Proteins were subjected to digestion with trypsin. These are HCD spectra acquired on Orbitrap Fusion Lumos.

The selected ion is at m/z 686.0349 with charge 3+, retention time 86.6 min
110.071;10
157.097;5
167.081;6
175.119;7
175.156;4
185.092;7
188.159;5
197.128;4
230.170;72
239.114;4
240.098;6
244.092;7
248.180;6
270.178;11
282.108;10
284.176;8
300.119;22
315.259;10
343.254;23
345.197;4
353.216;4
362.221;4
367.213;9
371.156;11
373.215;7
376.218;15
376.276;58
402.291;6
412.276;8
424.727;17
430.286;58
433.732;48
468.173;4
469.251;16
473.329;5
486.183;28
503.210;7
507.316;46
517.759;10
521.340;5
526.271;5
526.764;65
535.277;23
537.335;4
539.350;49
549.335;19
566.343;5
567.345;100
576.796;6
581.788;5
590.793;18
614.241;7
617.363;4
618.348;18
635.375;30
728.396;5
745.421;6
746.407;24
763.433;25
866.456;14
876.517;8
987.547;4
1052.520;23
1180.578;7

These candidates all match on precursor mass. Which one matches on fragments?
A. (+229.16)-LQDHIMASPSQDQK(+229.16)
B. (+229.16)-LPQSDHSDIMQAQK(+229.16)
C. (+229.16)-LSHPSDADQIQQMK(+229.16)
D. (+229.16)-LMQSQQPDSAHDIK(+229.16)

Chosen: C ((+229.16)-LSHPSDADQIQQMK(+229.16)).

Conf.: 0.99
Explained peaks: b3 at 567.345 | cleaved tag at 230.170 | b8(2+) at 526.764 | y1 at 376.276 | b2 at 430.286 | a3 at 539.350 | b6(2+) at 433.732 | y2 at 507.316 | y3 at 635.375 | internal-PSDAD at 486.183 | y4 at 763.433 | y4-NH3 at 746.407 | b8 at 1052.520 | b1 at 343.254 | internal-PSD at 300.119 | b3-H2O at 549.335 | b9(2+) at 590.793 | y3-NH3 at 618.348 | b6-H2O(2+) at 424.727 | b7(2+) at 469.251 | b5(2+) at 376.218 | b6 at 866.456 | internal-PSDA at 371.156 | imm. H at 110.071 | a1 at 315.259 | b8-H2O(2+) at 517.759 | internal-PSD-H2O at 282.108 | b5-H2O(2+) at 367.213 | y5 at 876.517 | b3(2+) at 284.176 | b2-H2O at 412.276 | internal-PSDADQ at 614.241 | internal-PS at 185.092 | internal-DQ at 244.092 | b9 at 1180.578 | y4-H2O at 745.421 | a2 at 402.291 | internal-PS-H2O at 167.081 | internal-PS-CO at 157.097 | b9-H2O(2+) at 581.788 | y3-H2O at 617.363 | y6-NH3 at 987.547